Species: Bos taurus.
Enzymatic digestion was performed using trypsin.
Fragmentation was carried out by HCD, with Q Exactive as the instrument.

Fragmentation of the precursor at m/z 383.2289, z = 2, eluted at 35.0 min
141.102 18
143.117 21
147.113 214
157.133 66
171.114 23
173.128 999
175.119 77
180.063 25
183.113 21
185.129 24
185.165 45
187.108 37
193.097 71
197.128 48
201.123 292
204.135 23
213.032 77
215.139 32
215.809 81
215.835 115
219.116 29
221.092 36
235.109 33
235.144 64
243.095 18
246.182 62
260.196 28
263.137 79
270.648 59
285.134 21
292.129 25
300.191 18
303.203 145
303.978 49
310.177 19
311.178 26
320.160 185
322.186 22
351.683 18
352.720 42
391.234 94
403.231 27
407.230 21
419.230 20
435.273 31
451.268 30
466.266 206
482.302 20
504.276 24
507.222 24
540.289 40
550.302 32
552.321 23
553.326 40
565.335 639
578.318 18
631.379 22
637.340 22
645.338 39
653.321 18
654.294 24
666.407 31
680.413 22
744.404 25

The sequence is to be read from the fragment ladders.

The precursor m/z of 383.2289 at charge 2+ translates to a neutral mass of 764.443 Da.

y ladder, starting at 19.018 for water plus a proton, read from the C-terminus:
y1 147.113: +128.095 = K
y2 246.182: +99.069 = V
y3 303.203: +57.021 = G
y4 466.266: +163.063 = Y
y5 565.335: +99.069 = V
From the final y ion to the full peptide (MH+): 200.12 = a gap that could be L/I + S, or T + V

b ladder, read from the N-terminal end, beginning with a proton (1.007):
b2 201.123: +200.116 = a gap that could be L/I + S, or T + V
b3 300.191: +99.068 = V

Sequence with mass gaps: [200.116 Da]VYGVK.

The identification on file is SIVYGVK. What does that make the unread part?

200.116 = SI (calculated 200.116)
The whole peptide comes to 764.443 Da, against 764.443 measured.

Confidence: 0.95
Ions assigned: 147.11 -> y(1) | 173.13 -> a(2) | 183.11 -> b(2)-H2O | 193.10 -> int YG-CO | 201.12 -> b(2) | 221.09 -> int YG | 235.14 -> int VY-CO | 246.18 -> y(2) | 263.14 -> int VY | 300.19 -> b(3) | 303.20 -> y(3) | 320.16 -> int VYG | 419.23 -> int VYGV | 466.27 -> y(4) | 565.34 -> y(5)